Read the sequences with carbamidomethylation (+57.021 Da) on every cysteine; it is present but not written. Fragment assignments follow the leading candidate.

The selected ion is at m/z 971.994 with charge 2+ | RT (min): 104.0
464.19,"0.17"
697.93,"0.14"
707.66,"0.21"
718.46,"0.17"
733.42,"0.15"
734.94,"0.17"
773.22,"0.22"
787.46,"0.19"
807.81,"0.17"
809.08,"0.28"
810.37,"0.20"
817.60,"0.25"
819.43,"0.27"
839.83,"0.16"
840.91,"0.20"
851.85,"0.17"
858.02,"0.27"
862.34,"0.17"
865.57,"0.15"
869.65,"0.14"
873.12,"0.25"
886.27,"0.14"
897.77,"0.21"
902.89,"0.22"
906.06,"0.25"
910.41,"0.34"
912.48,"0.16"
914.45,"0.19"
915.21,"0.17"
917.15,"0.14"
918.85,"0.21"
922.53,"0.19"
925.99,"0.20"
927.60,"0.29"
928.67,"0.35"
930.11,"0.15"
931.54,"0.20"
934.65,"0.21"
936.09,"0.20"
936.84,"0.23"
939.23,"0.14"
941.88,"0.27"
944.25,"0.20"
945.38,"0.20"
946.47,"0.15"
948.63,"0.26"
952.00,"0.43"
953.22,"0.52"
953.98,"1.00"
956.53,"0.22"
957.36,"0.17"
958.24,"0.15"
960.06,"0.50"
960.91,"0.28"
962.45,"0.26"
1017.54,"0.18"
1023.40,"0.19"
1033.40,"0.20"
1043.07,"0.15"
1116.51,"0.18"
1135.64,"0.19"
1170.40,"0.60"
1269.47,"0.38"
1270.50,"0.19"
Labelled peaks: 773.22 -> b7+, 809.08 -> y7+, 910.41 -> y8+, 922.53 -> y16++, 1023.40 -> y9+, 1033.40 -> b9+, 1116.51 -> b10-H2O+, 1170.40 -> y10+, 1269.47 -> y11+, 1270.50 -> y11+ isotope
Potential peptides: {"VVNVDFVM[+15.9949]LTEYAADIK": "strong, 90%"}
PTMs: oxidation on M8
Molecular formula: C88H139N19O28S
Calculated mass: 1941.9758 Da
Share of listed intensity explained: 18%
Bonds covered: 6 of 16
From protein: 2,3-bisphosphoglycerate-independent phosphoglycerate mutase (gpmI, Q8XDE9)
Residues: 287-303
Precursor neutral mass: 1941.973 Da

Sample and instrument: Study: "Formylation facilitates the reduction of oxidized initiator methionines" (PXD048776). Source species: Escherichia coli. Proteins were cut into peptides with trypsin. Peptides were fragmented with CID. Fragments were measured at unit resolution, so match them within 0.5 m/z.